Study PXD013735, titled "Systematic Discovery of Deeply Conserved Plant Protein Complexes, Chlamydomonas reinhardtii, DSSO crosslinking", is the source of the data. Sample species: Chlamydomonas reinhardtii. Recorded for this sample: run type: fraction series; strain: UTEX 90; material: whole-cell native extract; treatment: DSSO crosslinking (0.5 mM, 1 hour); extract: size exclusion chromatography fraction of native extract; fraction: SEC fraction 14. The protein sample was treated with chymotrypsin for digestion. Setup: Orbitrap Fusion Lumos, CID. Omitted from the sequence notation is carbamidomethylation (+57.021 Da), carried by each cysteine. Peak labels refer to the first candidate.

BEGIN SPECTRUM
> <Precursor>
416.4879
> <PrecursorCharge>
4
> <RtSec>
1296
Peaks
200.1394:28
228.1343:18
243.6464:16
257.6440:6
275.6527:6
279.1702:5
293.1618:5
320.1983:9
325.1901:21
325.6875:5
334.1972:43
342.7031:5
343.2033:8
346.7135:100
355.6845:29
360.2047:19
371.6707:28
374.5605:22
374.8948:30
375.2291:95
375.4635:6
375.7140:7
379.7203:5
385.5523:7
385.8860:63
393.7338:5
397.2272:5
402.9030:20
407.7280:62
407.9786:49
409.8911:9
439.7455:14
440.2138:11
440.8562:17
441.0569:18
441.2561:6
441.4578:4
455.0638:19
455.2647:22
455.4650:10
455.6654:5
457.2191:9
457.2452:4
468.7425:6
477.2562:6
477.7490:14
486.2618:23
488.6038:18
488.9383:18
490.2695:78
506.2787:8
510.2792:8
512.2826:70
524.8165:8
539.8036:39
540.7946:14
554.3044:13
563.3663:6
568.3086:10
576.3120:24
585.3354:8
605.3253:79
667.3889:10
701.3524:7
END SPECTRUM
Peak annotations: 279.1702 -> y(2) +IF | 346.7135 -> y(5)++ +TRR | 439.7455 -> y(7)++ +GE | 490.2695 -> y(8)++ +T | 539.8036 -> y(9)++ +V | 360.2047 -> y(9)+++ | 402.9030 -> y(10)+++ +K | 488.6038 -> y(13)+++ +AAD | 512.2826 -> y(14)+++ +A | 200.1394 -> b(2) +KA | 457.2452 -> b(5) +AAD | 585.3354 -> b(6) +K | 342.7031 -> b(7)++ +V | 486.2618 -> b(10)++ +TGE | 325.1901 -> b(4)-NH3 | 440.2138 -> b(5)-NH3 | 568.3086 -> b(6)-NH3 | 477.2562 -> b(10)-H2O++ | 477.7490 -> b(10)-NH3++ | 488.9383 -> y(13)+++ 13C
Best candidate: KAAADKVTGETRRIF (confidence 99%)
Modified residues: none
Calculated mass: 1661.9213 Da
Error: +0.7 ppm
Explained intensity: 38%
Taxon: Chlamydomonas reinhardtii